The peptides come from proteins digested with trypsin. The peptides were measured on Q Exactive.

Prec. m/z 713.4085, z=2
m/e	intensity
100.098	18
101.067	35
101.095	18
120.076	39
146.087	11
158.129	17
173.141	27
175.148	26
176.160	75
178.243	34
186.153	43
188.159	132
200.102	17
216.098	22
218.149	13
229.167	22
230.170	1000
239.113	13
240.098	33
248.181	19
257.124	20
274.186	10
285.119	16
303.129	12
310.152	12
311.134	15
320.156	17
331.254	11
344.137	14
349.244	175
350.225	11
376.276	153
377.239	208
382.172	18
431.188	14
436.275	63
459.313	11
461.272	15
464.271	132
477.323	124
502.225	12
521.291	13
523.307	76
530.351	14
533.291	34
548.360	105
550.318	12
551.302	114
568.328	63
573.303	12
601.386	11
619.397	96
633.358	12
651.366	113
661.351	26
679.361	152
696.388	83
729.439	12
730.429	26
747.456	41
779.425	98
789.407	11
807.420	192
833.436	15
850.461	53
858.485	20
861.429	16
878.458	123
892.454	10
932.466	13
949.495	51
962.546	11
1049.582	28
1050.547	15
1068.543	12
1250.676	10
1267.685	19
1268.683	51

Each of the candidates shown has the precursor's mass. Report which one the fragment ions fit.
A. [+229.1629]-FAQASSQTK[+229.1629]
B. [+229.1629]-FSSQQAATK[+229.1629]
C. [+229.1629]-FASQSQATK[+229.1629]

Answer: B

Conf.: high, 99%
Peak annotations: QA internal at 200.102, SQ internal at 216.098, cleaved tag at 230.170, QQ internal at 257.124, SSQ-H2O internal at 285.119, SSQ internal at 303.129, a1 at 349.244, y1 at 376.276, b1 at 377.239, SSQQ internal at 431.188, a2 at 436.275, y2-H2O at 459.313, b2 at 464.271, y2 at 477.323, a3 at 523.307, y3-H2O at 530.351, b3-H2O at 533.291, y3 at 548.360, b3 at 551.302, y4-H2O at 601.386, y4 at 619.397, a4 at 651.366, b4-H2O at 661.351, b4 at 679.361, y5-H2O at 729.439, y5-NH3 at 730.429, y5 at 747.456, a5 at 779.425, b5-H2O at 789.407, b5 at 807.420, a6 at 850.461, y6-NH3 at 858.485, b6-NH3 at 861.429, b6 at 878.458, b7-NH3 at 932.466, b7 at 949.495, y7 at 962.546, y8 at 1049.582, b8 at 1050.547